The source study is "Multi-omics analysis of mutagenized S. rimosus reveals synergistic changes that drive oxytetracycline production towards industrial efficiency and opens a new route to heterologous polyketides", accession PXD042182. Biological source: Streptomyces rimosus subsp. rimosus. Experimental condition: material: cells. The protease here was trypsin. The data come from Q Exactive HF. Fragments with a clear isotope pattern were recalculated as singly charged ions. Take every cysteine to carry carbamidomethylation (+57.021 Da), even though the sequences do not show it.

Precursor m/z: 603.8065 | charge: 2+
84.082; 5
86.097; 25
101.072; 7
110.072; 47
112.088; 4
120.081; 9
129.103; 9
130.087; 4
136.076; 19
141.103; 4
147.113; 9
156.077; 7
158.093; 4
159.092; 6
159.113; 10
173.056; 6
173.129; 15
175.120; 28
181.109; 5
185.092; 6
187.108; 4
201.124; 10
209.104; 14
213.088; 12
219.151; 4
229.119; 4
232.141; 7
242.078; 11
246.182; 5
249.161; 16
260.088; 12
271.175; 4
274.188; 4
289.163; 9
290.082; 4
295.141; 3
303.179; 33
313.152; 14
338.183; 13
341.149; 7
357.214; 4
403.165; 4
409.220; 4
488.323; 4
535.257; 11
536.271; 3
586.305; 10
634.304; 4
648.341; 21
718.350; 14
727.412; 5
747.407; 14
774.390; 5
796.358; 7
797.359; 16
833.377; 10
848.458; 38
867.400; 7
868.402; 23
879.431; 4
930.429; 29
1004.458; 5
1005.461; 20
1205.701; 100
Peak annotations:
84.082 → immonium K-NH3
86.097 → immonium L/I
129.103 → y1-H2O
130.087 → y1-NH3
147.113 → y1
173.056 → b2
242.078 → b3-H2O
246.182 → y2
260.088 → b3
341.149 → b4-H2O
357.214 → y3-H2O
403.165 → internal ICE
535.257 → y4
648.341 → y5
747.407 → y6
848.458 → y7
Leading candidate: GDSVTVICEVK
Reliability: 0.99
Alternatives: nothing close
PTMs: only the fixed ones; Molecular formula: C50H87N13O19S; Monoisotopic mass: 1205.5962 Da; Precursor mass error: +1.9 ppm; Intensity explained: 24%; Backbone bonds with an ion: 8 of 10; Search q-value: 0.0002; From protein: Indole-3-glycerol phosphate synthase (trpC2, A0ABY3Z8V8); Observed mass: 1205.598 Da